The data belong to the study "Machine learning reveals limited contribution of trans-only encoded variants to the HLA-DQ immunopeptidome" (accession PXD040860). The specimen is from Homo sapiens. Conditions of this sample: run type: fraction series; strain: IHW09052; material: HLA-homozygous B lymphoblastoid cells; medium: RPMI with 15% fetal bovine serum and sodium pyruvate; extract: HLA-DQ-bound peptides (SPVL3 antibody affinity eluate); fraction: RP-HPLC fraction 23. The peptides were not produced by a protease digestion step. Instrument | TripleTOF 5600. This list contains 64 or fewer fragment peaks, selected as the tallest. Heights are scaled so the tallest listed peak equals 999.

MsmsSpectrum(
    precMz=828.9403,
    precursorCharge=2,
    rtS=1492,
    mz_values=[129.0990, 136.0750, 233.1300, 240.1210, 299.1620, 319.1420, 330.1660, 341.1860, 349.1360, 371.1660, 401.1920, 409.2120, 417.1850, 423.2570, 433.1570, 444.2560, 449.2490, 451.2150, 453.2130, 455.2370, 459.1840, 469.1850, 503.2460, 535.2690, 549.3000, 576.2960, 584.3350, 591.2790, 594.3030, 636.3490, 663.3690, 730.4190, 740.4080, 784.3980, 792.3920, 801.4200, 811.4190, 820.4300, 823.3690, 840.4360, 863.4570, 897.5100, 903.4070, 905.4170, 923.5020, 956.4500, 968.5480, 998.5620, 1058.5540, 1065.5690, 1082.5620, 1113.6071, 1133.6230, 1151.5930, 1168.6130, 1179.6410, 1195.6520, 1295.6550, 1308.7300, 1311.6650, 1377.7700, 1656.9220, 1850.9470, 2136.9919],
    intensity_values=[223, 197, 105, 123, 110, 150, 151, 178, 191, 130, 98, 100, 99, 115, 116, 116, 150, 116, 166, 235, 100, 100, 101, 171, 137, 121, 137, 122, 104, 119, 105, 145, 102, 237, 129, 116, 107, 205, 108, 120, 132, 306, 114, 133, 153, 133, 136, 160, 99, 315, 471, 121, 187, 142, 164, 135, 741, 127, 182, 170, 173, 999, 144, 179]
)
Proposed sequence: KNFVASHIANILNSE, secure, 98%
Modifications: none
Monoisotopic mass: 1655.8631 Da
Error: +1.8 ppm
Explained intensity: 26%
Backbone bonds with an ion: 7 of 14
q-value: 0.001
Source protein: Apolipoprotein B-100 (APOB, P04114)
Organism: Homo sapiens
Measured neutral mass: 1655.866 Da
Order not fixed by the main ion series: K1-V4, A5-H7, N13-E15
Assignments: 349.1360 (y3), 1168.6130 (y11), 784.3980 (b7), 897.5100 (b8), 449.2490 (b8++), 968.5480 (b9), 1082.5620 (b10), 1195.6520 (b11), 1308.7300 (b12), 576.2960 (y11-NH3++), 820.4300 (precursor-NH3++)